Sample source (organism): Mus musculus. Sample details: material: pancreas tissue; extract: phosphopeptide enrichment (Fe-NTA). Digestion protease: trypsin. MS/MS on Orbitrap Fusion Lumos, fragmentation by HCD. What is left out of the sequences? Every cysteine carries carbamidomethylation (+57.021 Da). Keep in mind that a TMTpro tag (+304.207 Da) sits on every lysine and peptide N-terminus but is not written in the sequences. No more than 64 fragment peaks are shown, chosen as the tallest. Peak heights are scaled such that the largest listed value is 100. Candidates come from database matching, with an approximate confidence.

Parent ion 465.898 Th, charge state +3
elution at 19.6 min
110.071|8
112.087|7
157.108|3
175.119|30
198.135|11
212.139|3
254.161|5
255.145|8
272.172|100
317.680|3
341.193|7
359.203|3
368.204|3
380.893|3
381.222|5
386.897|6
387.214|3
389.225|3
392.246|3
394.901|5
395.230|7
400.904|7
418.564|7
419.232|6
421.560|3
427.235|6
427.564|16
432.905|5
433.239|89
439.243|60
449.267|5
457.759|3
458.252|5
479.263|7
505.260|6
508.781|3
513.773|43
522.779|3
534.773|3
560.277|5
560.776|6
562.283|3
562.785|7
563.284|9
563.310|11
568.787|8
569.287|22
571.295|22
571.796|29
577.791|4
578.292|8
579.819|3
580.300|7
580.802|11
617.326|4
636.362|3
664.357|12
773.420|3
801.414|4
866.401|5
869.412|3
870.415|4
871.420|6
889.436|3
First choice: SGNTHRS[+79.9663]PR
Match confidence: confident, 99%
Other candidates: none
Modified residues: phosphorylation on S7 | Formula: C47[13C]7H92N19[15N]2O20P | Theoretical neutral mass: 1394.6741 Da | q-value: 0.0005 | Taxon: Mus musculus | Observed mass: 1394.672 Da
Peak labels: 110.071 is imm. H, 112.087 is imm. R-NH3, 157.108 is y1-H2O, 175.119 is y1, 254.161 is y2-H2O, 255.145 is y2-NH3, 272.172 is y2, 317.680 is y5-H3PO4^2, 341.193 is y3-H3PO4, 368.204 is y6-H3PO4^2, 392.246 is b1, 433.239 is precursor-H3PO4^3, 449.267 is b2, 479.263 is b6^2, 513.773 is b7-H3PO4^2, 563.310 is b3, 636.362 is a4, 664.357 is b4, 773.420 is a5, 801.414 is b5